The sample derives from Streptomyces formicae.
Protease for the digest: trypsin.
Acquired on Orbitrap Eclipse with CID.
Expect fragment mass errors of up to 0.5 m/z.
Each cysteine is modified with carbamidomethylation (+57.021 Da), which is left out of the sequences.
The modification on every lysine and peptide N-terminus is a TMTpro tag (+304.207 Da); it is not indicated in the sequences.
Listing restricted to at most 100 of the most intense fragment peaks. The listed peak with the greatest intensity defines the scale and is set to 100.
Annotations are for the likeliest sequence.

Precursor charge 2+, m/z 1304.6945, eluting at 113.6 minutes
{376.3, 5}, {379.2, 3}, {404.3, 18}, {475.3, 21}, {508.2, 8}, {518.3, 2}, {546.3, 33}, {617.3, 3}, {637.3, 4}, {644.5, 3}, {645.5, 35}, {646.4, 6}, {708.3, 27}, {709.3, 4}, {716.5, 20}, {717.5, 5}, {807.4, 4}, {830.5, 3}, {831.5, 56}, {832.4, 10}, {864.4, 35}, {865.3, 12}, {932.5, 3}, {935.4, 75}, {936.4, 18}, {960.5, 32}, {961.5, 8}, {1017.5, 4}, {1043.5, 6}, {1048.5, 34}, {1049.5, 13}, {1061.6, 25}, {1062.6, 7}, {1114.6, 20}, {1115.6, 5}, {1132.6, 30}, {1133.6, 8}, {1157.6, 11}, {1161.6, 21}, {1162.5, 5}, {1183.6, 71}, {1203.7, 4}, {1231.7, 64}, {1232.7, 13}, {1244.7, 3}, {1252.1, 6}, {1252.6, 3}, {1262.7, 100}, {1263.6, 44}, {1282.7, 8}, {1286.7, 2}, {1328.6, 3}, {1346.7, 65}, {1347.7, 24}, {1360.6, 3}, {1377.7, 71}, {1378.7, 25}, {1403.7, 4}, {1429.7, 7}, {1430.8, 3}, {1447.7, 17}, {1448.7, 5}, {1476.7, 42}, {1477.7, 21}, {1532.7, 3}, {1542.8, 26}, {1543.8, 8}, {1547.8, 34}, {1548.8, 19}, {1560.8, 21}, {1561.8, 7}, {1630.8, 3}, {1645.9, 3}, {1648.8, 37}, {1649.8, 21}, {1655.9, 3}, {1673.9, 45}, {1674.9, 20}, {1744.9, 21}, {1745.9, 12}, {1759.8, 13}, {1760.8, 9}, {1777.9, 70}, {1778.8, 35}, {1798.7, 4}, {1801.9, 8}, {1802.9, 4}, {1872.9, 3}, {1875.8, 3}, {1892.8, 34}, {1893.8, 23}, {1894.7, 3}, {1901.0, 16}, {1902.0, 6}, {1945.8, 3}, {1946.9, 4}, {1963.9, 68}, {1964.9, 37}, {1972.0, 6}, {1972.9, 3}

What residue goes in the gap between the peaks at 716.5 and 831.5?
The gap amounts to 115.0; the matching residue is aspartate (D) at residue mass 115.0.

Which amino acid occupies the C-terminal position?
Arginine [R].

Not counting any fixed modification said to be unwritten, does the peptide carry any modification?
No modifications to list.

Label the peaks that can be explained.
379.2 is y3; 508.2 is y4; 637.3 is y5; 708.3 is y6; 807.4 is y7; 864.4 is y8; 935.4 is y9; 1048.5 is y10; 1161.6 is y11; 1262.7 is y12; 1377.7 is y13; 1476.7 is y14; 1547.8 is y15; 1648.8 is y16; 1777.9 is y17; 1892.8 is y18; 1963.9 is y19; 404.3 is b1; 475.3 is b2; 546.3 is b3; 645.5 is b4; 716.5 is b5; 831.5 is b6; 960.5 is b7; 1061.6 is b8; 1132.6 is b9; 1231.7 is b10; 1346.7 is b11; 1447.7 is b12; 1560.8 is b13; 1673.9 is b14; 1744.9 is b15; 1801.9 is b16; 1901.0 is b17; 1972.0 is b18; 1244.7 is y12-H2O; 1360.6 is y13-NH3; 1630.8 is y16-H2O; 1759.8 is y17-H2O; 1875.8 is y18-NH3; 1945.8 is y19-H2O; 1043.5 is b8-H2O; 1114.6 is b9-H2O; 1328.6 is b11-H2O; 1429.7 is b12-H2O; 1542.8 is b13-H2O; 1655.9 is b14-H2O; 376.3 is a1; 518.3 is a3; 932.5 is a7; 1203.7 is a10; 1532.7 is a13; 1645.9 is a14; 646.4 is b4 isotope; 709.3 is y6 isotope; 717.5 is b5 isotope; 832.4 is b6 isotope; 865.3 is y8 isotope; 936.4 is y9 isotope; 961.5 is b7 isotope; 1049.5 is y10 isotope; 1062.6 is b8 isotope; 1133.6 is b9 isotope; 1162.5 is y11 isotope; 1232.7 is b10 isotope; 1263.6 is y12 isotope; 1347.7 is b11 isotope; 1378.7 is y13 isotope; 1430.8 is b12-H2O isotope; 1448.7 is b12 isotope; 1477.7 is y14 isotope; 1543.8 is b13-H2O isotope; 1548.8 is y15 isotope; 1561.8 is b13 isotope; 1649.8 is y16 isotope; 1674.9 is b14 isotope; 1745.9 is b15 isotope; 1778.8 is y17 isotope; 1802.9 is b16 isotope; 1893.8 is y18 isotope; 1902.0 is b17 isotope; 1964.9 is y19 isotope; 1972.9 is b18 isotope

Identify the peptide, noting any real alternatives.
VAAVADETAVDTLIAGVAEEFGR
Chance of being right: 99%
Lower-ranked matches: none in contention

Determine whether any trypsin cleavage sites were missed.
Missed cleavages: none.

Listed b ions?
b1, b2, b3, b4, b5, b6, b7, b8, b9, b10, b11, b12, b13, b14, b15, b16, b17 and b18.

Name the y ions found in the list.
y3, y4, y5, y6, y7, y8, y9, y10, y11, y12, y13, y14, y15, y16, y17, y18 and y19.